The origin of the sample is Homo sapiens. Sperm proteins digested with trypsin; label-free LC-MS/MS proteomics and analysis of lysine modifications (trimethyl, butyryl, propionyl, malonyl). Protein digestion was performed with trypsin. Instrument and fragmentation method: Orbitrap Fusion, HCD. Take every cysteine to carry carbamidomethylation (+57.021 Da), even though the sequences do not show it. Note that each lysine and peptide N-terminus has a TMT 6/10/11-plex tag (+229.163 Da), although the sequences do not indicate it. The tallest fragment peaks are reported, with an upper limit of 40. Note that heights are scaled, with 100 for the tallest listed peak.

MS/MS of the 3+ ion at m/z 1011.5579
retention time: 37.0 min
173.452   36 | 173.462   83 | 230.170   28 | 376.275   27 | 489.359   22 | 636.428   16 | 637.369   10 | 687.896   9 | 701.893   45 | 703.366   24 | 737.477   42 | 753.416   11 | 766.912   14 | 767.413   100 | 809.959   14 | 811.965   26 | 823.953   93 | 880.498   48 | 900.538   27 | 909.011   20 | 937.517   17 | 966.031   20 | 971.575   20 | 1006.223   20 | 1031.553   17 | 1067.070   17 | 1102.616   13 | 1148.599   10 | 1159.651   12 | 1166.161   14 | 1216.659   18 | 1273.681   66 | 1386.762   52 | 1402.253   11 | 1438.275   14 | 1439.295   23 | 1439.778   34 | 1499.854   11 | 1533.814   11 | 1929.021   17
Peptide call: NMLDKVNEMIIGGGMAYTFLK
Confidence: 99%
Alternatives: none in contention
Theoretical neutral mass: 3031.6517 Da | Error: +0.0 ppm | Matched intensity: 71% | Backbone bonds with an ion: 15 of 20
Fragment ions: 230.170 -> whole tag, 376.275 -> y1, 489.359 -> y2, 636.428 -> y3, 637.369 -> b7++, 701.893 -> b8++, 703.366 -> b4, 737.477 -> y4, 767.413 -> b9++, 823.953 -> b10++, 880.498 -> b11++, 900.538 -> y5, 909.011 -> b12++, 937.517 -> b13++, 966.031 -> b14++, 971.575 -> y6, 1031.553 -> b15++, 1067.070 -> b16++, 1102.616 -> y7, 1148.599 -> b17++, 1159.651 -> y8, 1216.659 -> y9, 1273.681 -> y10, 1386.762 -> y11, 1499.854 -> y12, 1533.814 -> b9